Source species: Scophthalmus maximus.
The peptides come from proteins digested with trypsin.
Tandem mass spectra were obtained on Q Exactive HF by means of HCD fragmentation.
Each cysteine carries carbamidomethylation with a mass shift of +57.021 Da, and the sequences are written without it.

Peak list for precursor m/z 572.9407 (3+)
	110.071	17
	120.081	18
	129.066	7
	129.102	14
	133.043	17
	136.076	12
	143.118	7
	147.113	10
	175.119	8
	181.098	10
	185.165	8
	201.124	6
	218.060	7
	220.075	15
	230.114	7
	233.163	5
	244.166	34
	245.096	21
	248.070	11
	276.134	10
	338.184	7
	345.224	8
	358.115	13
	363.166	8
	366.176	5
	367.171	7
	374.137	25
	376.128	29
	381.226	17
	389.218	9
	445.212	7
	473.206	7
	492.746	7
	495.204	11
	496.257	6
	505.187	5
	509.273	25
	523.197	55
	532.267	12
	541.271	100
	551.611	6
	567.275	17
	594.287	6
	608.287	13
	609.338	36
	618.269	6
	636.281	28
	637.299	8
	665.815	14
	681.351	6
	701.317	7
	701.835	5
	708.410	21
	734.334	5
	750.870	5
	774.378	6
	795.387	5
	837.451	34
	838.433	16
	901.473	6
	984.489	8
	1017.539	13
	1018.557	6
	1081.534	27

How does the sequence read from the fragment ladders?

A neutral mass of 1715.800 Da follows from the precursor at m/z 572.9407 with charge 3+.

y ions: C-terminus first, starting mass water plus a proton (19.018):
y1 147.113: +128.095 = K
y2 244.166: +97.053 = P
y3 381.226: +137.060 = H
y4 496.257: +115.031 = D
y5 609.338: +113.081 = L/I
y6 708.410: +99.072 = V
y7 837.451: +129.041 = E
y8 984.489: +147.038 = M(+15.99)
y9 1081.534: +97.045 = P
From the final y ion to the full peptide (MH+): 635.27 = an unresolved gap

The b series is read from the N-terminus and starts from a proton (1.007):
b2 248.070: +247.063 = maybe C(+57.02) + S; order not shown
b3 376.128: +128.058 = Q
b4 523.197: +147.069 = F
b5 636.281: +113.084 = L/I

The steps fix {247.063}QFLPM(+15.99)EVLDHPK, where a mass stands for residues that they leave open. Any L could be I.

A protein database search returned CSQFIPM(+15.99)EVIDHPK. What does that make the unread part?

The gap of 247.063 is C(+57.02)S, calculated 247.063.
The whole peptide comes to 1715.801 Da, against 1715.800 measured.

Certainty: 99%
Identified fragments: 541.27 is y(9)++; 523.20 is b(4); 609.34 is y(5); 837.45 is y(7); 244.17 is y(2); 376.13 is b(3); 636.28 is b(5); 1081.53 is y(9); 374.14 is internal PM(+15.99)E; 509.27 is y(9)-CH4SO++; 245.10 is internal PM(+15.99); 708.41 is y(6); 120.08 is F immonium; 133.04 is a(1); 381.23 is y(3); 110.07 is H immonium; 220.08 is a(2); 129.10 is y(1)-H2O; 1017.54 is y(9)-CH4SO; 358.12 is b(3)-H2O; 608.29 is a(5); 532.27 is y(9)-H2O++; 495.20 is a(4); 248.07 is b(2); 147.11 is y(1); 276.13 is internal QF; 389.22 is internal QFI; 984.49 is y(8); 363.17 is internal SQF; 492.75 is y(8)++; 473.21 is internal PM(+15.99)EV; 701.32 is internal PM(+15.99)EVID; 551.61 is precursor-CH4SO+++; 496.26 is y(4); 618.27 is b(5)-H2O; 366.18 is internal IDH; 505.19 is b(4)-H2O